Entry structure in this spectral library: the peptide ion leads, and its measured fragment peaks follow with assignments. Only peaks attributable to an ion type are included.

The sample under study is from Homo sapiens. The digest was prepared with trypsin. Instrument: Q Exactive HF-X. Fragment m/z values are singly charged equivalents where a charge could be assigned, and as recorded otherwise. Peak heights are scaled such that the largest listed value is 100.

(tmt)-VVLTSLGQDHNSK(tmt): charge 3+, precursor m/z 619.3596
{101.0712, 8.5} [imm(Q)]
{110.0716, 54.0} [imm(H)]
{230.1711, 100.0} [intact tag]
{301.2448, 10.8} [a1]
{329.2404, 16.9} [b1]
{376.2769, 26.2} [y1]
{428.3086, 17.3} [b2]
{463.3091, 24.7} [y2]
{541.3928, 12.8} [b3]
{560.3243, 3.8} [y3-NH3]
{577.3530, 29.7} [y3]
{624.4301, 3.5} [b4-H2O]
{642.4403, 11.9} [b4]
{711.4629, 13.7} [b5-H2O]
{714.4120, 18.0} [y4]
{729.4730, 14.0} [b5]
{829.4382, 4.3} [y5]
{1014.5175, 3.4} [y7]
{1015.5184, 3.6} [y7 iso1]
{1142.6665, 8.1} [b9]
Confidence: 99%

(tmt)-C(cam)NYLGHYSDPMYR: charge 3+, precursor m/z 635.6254
{110.0715, 91.7} [imm(H)]
{136.0760, 25.4} [imm(Y)]
{175.1194, 13.6} [y1]
{230.1709, 100.0} [intact tag]
{321.1564, 5.9} [y2-NH3]
{390.2013, 5.5} [b1]
{504.2448, 17.9} [b2]
{549.2498, 5.0} [y4-NH3]
{566.2768, 53.7} [y4]
{639.3140, 12.3} [a3]
{667.3087, 19.4} [b3]
{768.3380, 4.0} [y6]
{780.3926, 10.1} [b4]
{837.4147, 23.8} [b5]
{931.4004, 6.1} [y7]
Confidence: 99%

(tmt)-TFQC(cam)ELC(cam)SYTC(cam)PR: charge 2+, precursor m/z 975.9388
{112.0871, 10.3} [imm(R-NH3)]
{120.0810, 6.9} [imm(F)]
{133.0432, 21.1} [imm(C(cam))]
{136.0760, 19.9} [imm(Y)]
{158.0927, 8.3} [y1-NH3]
{175.1194, 16.9} [y1]
{230.1708, 100.0} [intact tag]
{255.1458, 65.1} [y2-NH3]
{272.1725, 38.1} [y2]
{276.1348, 6.4} [internal-FQ]
{290.0811, 8.0} [internal-C(cam)E]
{303.2237, 36.9} [a1]
{331.2186, 67.0} [b1]
{403.1651, 9.0} [internal-C(cam)EL]
{415.1765, 14.7} [y3-NH3]
{432.2030, 12.4} [y3]
{450.2923, 15.8} [a2]
{478.2874, 32.8} [b2]
{533.2510, 11.6} [y4]
{578.3512, 12.7} [a3]
{606.3463, 36.2} [b3]
{696.3156, 9.6} [y5]
{738.3828, 10.6} [a4]
{766.3777, 13.7} [b4]
{783.3471, 15.2} [y6]
{867.4254, 13.1} [a5]
{895.4200, 55.4} [b5]
{943.3777, 18.9} [y7]
{1008.5044, 30.8} [b6]
{1056.4622, 25.4} [y8]
{1140.5425, 7.1} [a7]
{1168.5382, 15.8} [b7]
{1185.5051, 13.2} [y9]
{1237.5581, 7.4} [b8-H2O]
{1255.5667, 13.4} [b8]
{1473.5901, 15.8} [y11]
Confidence: 99%